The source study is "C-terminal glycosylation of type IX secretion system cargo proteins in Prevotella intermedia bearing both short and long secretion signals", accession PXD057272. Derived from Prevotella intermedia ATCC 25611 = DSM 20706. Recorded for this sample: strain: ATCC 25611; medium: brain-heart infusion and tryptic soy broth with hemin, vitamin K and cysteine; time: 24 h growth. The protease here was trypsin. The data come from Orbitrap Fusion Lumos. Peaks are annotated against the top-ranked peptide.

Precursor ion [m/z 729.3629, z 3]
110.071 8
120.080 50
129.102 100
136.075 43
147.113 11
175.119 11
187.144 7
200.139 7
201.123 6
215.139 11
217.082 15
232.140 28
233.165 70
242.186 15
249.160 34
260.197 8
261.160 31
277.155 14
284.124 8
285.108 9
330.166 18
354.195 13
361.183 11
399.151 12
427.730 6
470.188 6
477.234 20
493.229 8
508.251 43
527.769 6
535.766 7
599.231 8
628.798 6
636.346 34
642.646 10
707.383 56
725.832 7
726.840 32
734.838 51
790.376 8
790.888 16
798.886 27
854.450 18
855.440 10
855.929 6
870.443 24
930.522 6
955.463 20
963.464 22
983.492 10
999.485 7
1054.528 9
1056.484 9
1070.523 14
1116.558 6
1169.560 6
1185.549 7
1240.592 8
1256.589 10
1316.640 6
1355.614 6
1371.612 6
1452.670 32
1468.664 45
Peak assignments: no ion series assigned
Ranked matches: not identified
Observed mass: 2185.067 Da